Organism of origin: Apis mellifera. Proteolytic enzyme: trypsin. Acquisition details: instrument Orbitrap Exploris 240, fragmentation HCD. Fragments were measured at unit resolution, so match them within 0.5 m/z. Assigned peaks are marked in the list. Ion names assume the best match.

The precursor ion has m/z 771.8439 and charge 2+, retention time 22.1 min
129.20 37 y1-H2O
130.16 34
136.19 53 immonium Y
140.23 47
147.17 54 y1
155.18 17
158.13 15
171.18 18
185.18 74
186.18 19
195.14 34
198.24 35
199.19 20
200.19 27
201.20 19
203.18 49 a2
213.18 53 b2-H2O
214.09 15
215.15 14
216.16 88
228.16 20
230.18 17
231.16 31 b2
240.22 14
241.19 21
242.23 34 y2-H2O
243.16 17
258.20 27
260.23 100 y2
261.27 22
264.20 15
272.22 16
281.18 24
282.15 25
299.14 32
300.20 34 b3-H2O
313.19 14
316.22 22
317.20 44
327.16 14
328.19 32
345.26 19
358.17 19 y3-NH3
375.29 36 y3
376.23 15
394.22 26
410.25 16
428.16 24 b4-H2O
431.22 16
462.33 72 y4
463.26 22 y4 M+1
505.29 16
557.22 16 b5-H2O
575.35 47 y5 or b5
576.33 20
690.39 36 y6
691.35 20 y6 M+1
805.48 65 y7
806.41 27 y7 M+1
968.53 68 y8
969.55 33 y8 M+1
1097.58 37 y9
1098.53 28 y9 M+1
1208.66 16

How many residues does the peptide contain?
13 residues in total.

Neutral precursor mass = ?
The neutral mass is 1541.673 Da, from (m/z − 1.00728) × 2.

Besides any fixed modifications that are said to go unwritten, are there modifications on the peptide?
Modifications to report: none.

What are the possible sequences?
ETSQEYDDLSDLK (prob. 0.99)

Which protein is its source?
Membrane-associated progesterone receptor component 1 (413164, A0A7M7R8M4), residues 133 to 145.

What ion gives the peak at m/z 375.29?
The annotation at m/z 375.29 is y3, which stands for the last 3 residues (DLK), charge 1+.